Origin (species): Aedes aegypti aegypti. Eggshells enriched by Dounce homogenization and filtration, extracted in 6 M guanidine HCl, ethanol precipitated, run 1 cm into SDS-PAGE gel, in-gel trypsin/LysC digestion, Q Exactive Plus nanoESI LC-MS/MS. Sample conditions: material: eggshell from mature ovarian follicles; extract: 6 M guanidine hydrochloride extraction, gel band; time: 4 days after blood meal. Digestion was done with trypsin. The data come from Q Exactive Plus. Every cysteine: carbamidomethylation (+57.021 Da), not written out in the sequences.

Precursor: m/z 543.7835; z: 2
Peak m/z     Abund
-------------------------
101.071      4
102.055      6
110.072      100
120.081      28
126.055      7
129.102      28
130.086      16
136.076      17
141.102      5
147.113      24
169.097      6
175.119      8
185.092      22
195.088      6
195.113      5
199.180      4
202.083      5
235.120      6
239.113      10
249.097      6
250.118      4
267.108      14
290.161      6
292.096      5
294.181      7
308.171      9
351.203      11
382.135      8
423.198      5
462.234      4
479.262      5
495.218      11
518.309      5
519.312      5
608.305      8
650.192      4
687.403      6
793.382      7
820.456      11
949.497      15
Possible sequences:
1) HEDLLQGFK (99%)
Modifications: none
Calculated mass: 1085.5506 Da
Matched intensity: 70%
Backbone bonds with an ion: 8 of 8
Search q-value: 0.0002
Precursor neutral mass: 1085.552 Da
Order not fixed by the main ion series: none
Marked peaks:
Q immonium 101.071
E immonium 102.055
H immonium 110.072
F immonium 120.081
y1-18 129.102
y1-17 130.086
y1 147.113
a2 239.113
b2-18 249.097
b2 267.108
y2 294.181
y3 351.203
b3 382.135
y4-17 462.234
y4 479.262
b4 495.218
b5 608.305
b7 793.382
y7 820.456
y8 949.497